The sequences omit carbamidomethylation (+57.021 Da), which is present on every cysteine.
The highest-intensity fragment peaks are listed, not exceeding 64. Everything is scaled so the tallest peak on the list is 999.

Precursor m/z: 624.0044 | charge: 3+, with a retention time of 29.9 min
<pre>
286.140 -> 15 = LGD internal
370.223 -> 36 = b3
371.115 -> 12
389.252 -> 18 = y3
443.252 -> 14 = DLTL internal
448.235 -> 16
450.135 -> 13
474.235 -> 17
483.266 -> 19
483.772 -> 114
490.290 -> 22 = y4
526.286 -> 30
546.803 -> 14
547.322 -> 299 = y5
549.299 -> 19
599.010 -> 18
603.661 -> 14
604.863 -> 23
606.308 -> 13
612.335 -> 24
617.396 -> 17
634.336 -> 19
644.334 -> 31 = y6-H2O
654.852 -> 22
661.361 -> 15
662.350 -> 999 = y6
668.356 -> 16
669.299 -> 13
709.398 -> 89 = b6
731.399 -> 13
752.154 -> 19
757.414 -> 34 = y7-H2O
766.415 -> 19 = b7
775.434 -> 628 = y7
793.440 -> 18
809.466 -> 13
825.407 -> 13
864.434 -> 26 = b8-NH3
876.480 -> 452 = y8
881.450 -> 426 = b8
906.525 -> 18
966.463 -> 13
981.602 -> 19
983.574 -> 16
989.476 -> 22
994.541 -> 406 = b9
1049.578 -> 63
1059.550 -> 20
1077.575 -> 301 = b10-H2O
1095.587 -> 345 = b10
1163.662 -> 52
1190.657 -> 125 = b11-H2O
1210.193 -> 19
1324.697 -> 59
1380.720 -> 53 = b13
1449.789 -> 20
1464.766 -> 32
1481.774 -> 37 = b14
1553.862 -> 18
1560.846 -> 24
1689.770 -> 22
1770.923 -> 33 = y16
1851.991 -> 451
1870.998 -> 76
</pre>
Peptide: VNRPELGDLTLDGTLTR
Chance of being right: 99%
Mods: none
Elemental formula: C79H136N24O28
Theoretical neutral mass: 1868.9956 Da
Mass error: -2.3 ppm
Backbone bonds with an ion: 11 of 16

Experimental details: Sample from Phytophthora nicotianae. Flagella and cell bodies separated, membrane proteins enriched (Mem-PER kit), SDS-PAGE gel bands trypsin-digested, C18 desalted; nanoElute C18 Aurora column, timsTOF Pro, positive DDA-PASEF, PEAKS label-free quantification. Conditions of this sample: material: zoospore flagella membrane fraction; time: zoospore stage; medium: V8 liquid medium, then 2% water agar for 7 days, zoospores released in water; extract: membrane-enriched (Mem-PER), SDS-PAGE gel band in-gel tryptic digest. enzyme=trypsin. Measurements were performed with timsTOF Pro as the instrument.